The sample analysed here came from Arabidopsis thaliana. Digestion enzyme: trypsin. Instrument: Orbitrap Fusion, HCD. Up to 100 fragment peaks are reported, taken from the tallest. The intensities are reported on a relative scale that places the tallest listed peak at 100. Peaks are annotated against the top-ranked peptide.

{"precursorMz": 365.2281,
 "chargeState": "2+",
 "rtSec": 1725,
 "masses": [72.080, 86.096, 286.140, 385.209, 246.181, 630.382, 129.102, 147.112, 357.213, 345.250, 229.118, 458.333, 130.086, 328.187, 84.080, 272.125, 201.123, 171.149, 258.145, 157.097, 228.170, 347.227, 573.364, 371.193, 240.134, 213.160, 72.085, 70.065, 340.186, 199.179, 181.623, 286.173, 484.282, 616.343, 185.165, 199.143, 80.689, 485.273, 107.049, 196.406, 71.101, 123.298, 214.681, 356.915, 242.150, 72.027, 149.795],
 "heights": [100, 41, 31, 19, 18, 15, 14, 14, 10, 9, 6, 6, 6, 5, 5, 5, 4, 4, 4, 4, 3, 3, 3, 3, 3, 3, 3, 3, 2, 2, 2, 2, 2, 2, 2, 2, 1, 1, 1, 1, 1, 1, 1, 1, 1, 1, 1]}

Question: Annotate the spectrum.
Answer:
V immonium: 72.080
L/I immonium: 86.096
int(GDL): 286.140
b4: 385.209
y2: 246.181
y6: 630.382
a2: 129.102
y1: 147.112
a4: 357.213
y3: 345.250
int(DL): 229.118
y4: 458.333
y1-NH3: 130.086
int(DLV): 328.187
K-NH3 immonium: 84.080
b3: 272.125
int(DL-CO): 201.123
int(VV-CO): 171.149
b2: 157.097
y2-H2O: 228.170
y5: 573.364
int(LV): 213.160
b5: 484.282
int(LV-CO): 185.165
int(VV): 199.143

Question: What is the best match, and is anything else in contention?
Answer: VGDLVVK
Confidence: very likely
Close rivals: VGDIVVK (long shot)
These differ only by I and L, which have the same mass.

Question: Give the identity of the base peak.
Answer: Identity of m/z 72.080: V immonium - the immonium ion of valine.

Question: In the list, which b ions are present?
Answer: b2, b3, b4 and b5.

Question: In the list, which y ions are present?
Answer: y1, y2, y3, y4, y5 and y6.